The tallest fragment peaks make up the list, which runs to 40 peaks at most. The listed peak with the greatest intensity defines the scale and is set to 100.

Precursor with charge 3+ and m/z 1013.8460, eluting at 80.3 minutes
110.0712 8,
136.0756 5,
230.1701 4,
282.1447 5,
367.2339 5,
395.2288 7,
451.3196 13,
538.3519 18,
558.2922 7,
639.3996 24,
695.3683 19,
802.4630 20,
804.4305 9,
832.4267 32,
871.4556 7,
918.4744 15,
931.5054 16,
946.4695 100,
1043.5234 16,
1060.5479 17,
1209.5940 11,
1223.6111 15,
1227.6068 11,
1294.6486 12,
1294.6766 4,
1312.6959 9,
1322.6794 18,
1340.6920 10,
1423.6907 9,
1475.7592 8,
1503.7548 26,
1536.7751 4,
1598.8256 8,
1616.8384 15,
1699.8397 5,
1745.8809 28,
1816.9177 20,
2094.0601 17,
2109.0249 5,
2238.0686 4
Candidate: (tmtpro)-FGGEHNPPSIYLEAYEEYTSK(tmtpro)
Confidence: secure, 99%
Formula: C127[13C]14H205N27[15N]4O43
Theoretical neutral mass: 3038.5159 Da
Precursor mass error: +0.1 ppm
Intensity explained: 97%
Source protein: non-specific serine/threonine protein kinase (Braf, A0ABK0LDY4)
Residues: 84-104
Precursor neutral mass: 3038.516 Da
Order not shown by the fragments: F1-E4, P8-S9
Peaks accounted for: 451.3196 y1+; 538.3519 y2+; 639.3996 y3+; 802.4630 y4+; 931.5054 y5+; 1060.5479 y6+; 1223.6111 y7+; 1294.6486 y8+; 1423.6907 y9+; 1536.7751 y10+; 1699.8397 y11+; 2094.0601 y15+; 695.3683 b4+; 832.4267 b5+; 946.4695 b6+; 1043.5234 b7+; 1227.6068 b9+; 1340.6920 b10+; 1503.7548 b11+; 1616.8384 b12+; 1745.8809 b13+; 1816.9177 b14+; 2109.0249 b16+; 2238.0686 b17+; 1209.5940 b9-H2O+; 1322.6794 b10-H2O+; 1598.8256 b12-H2O+; 804.4305 a5+; 918.4744 a6+; 1312.6959 a10+; 1475.7592 a11+; 282.1447 internal-PPS; 395.2288 internal-PPSI; 558.2922 internal-PPSIY; 110.0712 Imm-H; 136.0756 Imm-Y

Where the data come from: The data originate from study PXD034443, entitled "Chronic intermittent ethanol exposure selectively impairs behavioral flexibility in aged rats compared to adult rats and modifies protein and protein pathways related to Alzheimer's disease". Species: Rattus norvegicus. Sample details: material: hippocampus; time: young adult (8 weeks old at start); tmt mix: ethanol gavage and water gavage rats; fraction: 22. Digestion protease: trypsin. Measurements were performed with Q Exactive HF as the instrument.